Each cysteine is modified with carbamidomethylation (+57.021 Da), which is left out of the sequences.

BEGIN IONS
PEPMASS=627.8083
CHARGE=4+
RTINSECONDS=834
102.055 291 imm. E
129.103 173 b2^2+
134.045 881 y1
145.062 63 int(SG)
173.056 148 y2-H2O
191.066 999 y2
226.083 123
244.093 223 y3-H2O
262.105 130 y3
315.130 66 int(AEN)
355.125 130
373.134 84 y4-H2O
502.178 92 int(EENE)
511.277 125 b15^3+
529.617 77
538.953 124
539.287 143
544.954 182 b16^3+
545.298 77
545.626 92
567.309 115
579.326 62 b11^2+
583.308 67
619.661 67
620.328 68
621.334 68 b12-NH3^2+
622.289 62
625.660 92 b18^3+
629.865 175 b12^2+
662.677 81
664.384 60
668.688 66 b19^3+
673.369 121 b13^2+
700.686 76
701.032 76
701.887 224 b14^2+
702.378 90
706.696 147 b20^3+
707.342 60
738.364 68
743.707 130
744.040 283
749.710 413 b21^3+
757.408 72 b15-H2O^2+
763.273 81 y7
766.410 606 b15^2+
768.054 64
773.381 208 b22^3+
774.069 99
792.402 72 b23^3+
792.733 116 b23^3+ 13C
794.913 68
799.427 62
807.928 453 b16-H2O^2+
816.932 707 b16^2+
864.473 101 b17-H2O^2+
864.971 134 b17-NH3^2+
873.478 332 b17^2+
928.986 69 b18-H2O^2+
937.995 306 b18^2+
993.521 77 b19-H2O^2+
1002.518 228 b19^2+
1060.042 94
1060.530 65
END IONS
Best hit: KKKASKTAENATSGETLEENEAGD (almost certain, 99%)
PTMs: none | Elemental formula: C101H170N30O44 | Backbone bonds with an ion: 14 of 23 | Protein's organism: Homo sapiens | Neutral mass: 2507.204 Da | Residues the ladder does not order: K3-A11

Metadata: In terms of species, the sample is from Homo sapiens. Sample conditions: genotype: CPE knockout. The analysis was done without digesting the sample with a protease. Instrument for these spectra: Orbitrap Exploris 480.